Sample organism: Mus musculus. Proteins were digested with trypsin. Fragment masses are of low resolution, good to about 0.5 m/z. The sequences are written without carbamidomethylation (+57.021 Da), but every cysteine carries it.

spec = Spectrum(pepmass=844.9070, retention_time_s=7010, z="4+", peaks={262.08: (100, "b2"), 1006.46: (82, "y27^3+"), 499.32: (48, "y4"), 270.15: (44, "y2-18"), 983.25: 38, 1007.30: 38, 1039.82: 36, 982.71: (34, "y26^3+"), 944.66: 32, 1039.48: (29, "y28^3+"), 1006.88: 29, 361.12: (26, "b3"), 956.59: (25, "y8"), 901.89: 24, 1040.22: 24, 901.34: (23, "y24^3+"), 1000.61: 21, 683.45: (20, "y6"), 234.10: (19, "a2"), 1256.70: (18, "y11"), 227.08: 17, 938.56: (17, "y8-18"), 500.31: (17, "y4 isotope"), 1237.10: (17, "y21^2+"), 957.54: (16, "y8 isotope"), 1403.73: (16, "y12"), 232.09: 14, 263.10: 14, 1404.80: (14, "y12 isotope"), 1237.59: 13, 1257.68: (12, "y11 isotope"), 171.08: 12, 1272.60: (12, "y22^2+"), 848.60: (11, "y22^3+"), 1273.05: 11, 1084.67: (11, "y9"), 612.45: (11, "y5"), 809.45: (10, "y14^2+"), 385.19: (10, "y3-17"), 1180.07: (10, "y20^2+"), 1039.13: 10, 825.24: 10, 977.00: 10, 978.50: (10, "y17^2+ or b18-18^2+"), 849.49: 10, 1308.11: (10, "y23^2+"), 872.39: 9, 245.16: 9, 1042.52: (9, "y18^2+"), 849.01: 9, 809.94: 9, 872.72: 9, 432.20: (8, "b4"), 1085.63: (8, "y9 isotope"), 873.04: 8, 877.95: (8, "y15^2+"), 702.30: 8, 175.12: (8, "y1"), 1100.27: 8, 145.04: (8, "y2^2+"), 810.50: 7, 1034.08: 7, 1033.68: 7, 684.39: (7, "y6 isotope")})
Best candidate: TCVADESAANCDKSLHTLFGDKLCAIPNLR [confident]
Error: -0.6 ppm
Intensity explained: 62%
Measured neutral mass: 3375.599 Da